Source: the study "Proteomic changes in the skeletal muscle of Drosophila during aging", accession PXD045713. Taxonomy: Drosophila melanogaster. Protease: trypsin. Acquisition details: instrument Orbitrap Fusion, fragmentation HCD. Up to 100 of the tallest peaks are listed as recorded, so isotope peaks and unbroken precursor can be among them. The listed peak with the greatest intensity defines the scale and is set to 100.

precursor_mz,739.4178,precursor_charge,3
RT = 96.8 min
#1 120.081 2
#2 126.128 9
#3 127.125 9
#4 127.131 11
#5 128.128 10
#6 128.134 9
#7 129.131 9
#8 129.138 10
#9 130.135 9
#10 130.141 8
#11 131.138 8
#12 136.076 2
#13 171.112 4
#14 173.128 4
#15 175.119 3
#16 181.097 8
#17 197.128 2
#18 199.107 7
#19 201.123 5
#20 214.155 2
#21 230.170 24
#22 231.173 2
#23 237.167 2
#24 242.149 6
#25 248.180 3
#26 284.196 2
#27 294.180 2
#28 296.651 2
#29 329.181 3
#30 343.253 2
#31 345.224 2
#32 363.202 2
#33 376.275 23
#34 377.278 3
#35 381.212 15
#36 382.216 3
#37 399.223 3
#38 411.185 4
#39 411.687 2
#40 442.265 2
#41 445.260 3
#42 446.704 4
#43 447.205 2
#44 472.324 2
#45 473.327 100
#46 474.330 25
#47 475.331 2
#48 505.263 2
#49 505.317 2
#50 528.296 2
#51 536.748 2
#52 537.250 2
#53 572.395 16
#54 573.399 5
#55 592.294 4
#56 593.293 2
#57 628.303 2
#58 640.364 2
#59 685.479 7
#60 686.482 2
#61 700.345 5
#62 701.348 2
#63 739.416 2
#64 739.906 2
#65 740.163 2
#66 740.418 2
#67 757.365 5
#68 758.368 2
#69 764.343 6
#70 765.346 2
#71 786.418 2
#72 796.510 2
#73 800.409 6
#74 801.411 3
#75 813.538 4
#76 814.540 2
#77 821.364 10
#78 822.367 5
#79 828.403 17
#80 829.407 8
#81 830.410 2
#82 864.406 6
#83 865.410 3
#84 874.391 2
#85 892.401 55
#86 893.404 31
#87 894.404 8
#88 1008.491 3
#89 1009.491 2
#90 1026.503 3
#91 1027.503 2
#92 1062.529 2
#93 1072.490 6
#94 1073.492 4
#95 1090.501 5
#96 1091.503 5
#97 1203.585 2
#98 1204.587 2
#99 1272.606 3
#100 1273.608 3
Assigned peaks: 126.13 tag reporter; 127.13 tag reporter; 127.13 tag reporter; 128.13 tag reporter; 128.13 tag reporter; 129.13 tag reporter; 129.14 tag reporter; 130.14 tag reporter; 130.14 tag reporter; 131.14 tag reporter; 171.11 internal PT-CO; 173.13 internal IS-CO; 181.10 internal PT-H2O; 197.13 internal VP; 199.11 internal PT; 201.12 internal IS; 214.16 internal LQ-CO; 230.17 cleaved tag; 231.17 cleaved tag M+1; 237.17 y2++; 242.15 internal LQ; 329.18 internal SLQ; 376.28 y1; 377.28 y1 M+1; 399.22 internal PTIS; 442.27 internal ISLQ; 473.33 y2; 474.33 y2 M+1; 475.33 y2 M+2; 505.26 b2; 528.30 b3-CH4SO; 572.40 y3; 573.40 y3 M+1; 592.29 b3; 593.29 b3 M+1; 640.36 internal PTISLQ; 685.48 y4; 686.48 y4 M+1; 700.35 b5-CH4SO; 701.35 b5-CH4SO M+1; 739.42 parent+++; 757.37 b6-CH4SO; 758.37 b6-CH4SO M+1; 764.34 b5; 765.35 b5 M+1; 796.51 y5-NH3; 813.54 y5; 814.54 y5 M+1; 821.36 b6; 822.37 b6 M+1; 828.40 b7-CH4SO; 829.41 b7-CH4SO M+1; 830.41 b7-CH4SO M+2; 864.41 a7; 865.41 a7 M+1; 874.39 b7-H2O; 892.40 b7; 893.40 b7 M+1; 894.40 b7 M+2; 1026.50 b9-CH4SO; 1027.50 b9-CH4SO M+1; 1072.49 b9-H2O; 1073.49 b9-H2O M+1; 1090.50 b9; 1091.50 b9 M+1; 1203.59 b10; 1204.59 b10 M+1; 1272.61 b11-H2O; 1273.61 b11-H2O M+1
First choice: [TMT6plex]-M[Oxidation]QSGDGAPTISLQLVPK[TMT6plex]
Assignment confidence: 99%
Other contenders: none
Molecular formula: C91[13C]8H168N22[15N]2O30S
Calculated mass: 2215.2288 Da
Error: +1.2 ppm
Explained intensity: 87%
Bonds covered: 12 of 16
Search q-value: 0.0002
Protein: Phosphopantothenoylcysteine synthetase, isoform C (Ppcs, E2QD26)
Residues whose order the peaks leave open: M1-Q2, G4-D5, P8-T9, S11-L12